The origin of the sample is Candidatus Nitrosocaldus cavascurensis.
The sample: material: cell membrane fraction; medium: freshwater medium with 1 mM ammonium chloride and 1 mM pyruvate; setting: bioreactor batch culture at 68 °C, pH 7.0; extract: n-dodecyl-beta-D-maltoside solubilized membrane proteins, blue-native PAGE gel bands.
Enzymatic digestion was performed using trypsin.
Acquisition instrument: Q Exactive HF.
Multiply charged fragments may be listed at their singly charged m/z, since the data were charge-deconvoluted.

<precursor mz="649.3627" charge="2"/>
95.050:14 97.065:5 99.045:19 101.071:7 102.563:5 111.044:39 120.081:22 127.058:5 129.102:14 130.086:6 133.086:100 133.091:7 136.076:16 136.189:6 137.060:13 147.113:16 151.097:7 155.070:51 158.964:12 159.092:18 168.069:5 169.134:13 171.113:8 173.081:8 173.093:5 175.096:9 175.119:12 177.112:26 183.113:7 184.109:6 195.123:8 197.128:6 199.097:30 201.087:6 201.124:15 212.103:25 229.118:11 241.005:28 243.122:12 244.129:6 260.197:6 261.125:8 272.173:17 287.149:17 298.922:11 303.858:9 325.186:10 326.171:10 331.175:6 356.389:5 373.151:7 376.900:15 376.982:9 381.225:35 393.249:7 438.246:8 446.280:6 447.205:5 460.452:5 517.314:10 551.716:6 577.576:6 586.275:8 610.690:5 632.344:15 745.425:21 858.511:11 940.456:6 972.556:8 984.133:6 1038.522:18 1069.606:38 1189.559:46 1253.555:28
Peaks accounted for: 147.11 y1 +K, 260.20 y2 +I, 446.28 y3 +W, 517.31 y4 +A, 632.34 y5 +D, 745.43 y6 +I, 858.51 y7 +L, 972.56 y8 +N, 1069.61 y9 +P, 229.12 b2 +LD, 326.17 b3 +P, 1038.52 b9, 129.10 y1-18, 130.09 y1-17, 201.12 a2, 159.09 immonium W
Peptide matches:
* LDPNLIDAWIK (99%)
Mods: none
Elemental formula: C61H96N14O17
Monoisotopic mass: 1296.7078 Da
Intensity explained: 21%
Backbone bonds with an ion: 9 of 10
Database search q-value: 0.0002
Taxon: Candidatus Nitrosocaldus